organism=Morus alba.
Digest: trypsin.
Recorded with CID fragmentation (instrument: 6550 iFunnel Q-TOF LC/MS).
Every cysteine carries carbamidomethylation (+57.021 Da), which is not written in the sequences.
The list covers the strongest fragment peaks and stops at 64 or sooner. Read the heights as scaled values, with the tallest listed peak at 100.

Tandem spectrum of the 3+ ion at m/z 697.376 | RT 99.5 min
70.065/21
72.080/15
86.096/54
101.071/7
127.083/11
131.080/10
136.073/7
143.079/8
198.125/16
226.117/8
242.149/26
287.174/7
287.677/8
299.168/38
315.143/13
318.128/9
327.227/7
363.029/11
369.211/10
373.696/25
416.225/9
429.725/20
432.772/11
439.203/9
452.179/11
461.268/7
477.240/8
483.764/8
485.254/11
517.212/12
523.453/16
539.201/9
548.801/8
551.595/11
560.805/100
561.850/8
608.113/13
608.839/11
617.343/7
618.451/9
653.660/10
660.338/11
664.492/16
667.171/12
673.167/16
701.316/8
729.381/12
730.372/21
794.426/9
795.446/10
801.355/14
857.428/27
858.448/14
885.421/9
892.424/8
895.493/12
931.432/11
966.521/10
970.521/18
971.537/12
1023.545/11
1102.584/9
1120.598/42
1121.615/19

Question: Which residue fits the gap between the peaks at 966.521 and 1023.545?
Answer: The interval measures 57.024 and matches glycine (G), residue mass 57.021.

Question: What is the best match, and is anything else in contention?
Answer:
1. VAQWMLQIPGATGYIGSIGK: 99%

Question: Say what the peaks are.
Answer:
70.07 imm. P
72.08 imm. V
86.10 imm. L/I
101.07 imm. Q
136.07 imm. Y
226.12 internal PGA
242.15 internal LQ
287.68 y6 2+
299.17 b3
315.14 internal QW
318.13 internal WM
369.21 y7 2+
461.27 y5
483.76 y10 2+
485.25 b4
560.81 y12 2+
608.84 y13-NH3 2+
617.34 y13 2+
729.38 b6
794.43 y8
857.43 b7
895.49 y9
966.52 y10
970.52 b8
1023.55 y11
1102.58 y12-H2O
1120.60 y12

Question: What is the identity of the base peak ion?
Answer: At m/z 560.805: y12 2+, corresponding to the last 12 residues (PGATGYIGSIGK), charge 2+.

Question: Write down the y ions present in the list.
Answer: y5, y6, y7, y8, y9, y10, y11, y12 and y13.

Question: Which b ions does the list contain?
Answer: b3, b4, b6, b7 and b8.